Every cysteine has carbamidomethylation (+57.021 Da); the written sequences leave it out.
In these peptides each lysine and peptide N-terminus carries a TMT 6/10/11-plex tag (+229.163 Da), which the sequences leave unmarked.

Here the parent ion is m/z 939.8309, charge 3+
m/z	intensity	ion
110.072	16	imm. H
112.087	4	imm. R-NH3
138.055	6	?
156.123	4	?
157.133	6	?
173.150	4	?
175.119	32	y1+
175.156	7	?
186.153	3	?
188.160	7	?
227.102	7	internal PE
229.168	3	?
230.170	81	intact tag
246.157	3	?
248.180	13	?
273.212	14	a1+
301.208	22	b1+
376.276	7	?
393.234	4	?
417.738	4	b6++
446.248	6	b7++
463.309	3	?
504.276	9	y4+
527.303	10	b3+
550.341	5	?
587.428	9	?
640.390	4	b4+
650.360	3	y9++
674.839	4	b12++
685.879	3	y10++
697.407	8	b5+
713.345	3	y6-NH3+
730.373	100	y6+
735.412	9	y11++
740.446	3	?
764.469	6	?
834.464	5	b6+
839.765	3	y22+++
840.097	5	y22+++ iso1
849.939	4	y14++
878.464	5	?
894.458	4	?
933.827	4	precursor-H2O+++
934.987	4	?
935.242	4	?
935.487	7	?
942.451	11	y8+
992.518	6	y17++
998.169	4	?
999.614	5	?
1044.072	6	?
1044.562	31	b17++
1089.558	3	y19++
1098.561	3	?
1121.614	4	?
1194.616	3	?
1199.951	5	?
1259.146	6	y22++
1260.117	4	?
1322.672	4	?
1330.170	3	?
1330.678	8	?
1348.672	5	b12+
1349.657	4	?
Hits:
1) APELGHGVEGGN[Deamidated]VAKPDPEVTER | 98%
Calculated mass: 2816.4710 Da; Precursor mass error: -0.1 ppm; Share of listed intensity explained: 71%; From protein: Hemopexin (HPX, Q3SZV7); Residues: 29-51; Organism: Bos taurus; Observed mass: 2816.471 Da

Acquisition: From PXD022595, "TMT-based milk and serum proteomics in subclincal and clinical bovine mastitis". The biological source of the sample is Bos taurus. The sample: material: serum. Digestion of the proteins employed trypsin. The experiment used Q Exactive as its mass spectrometer.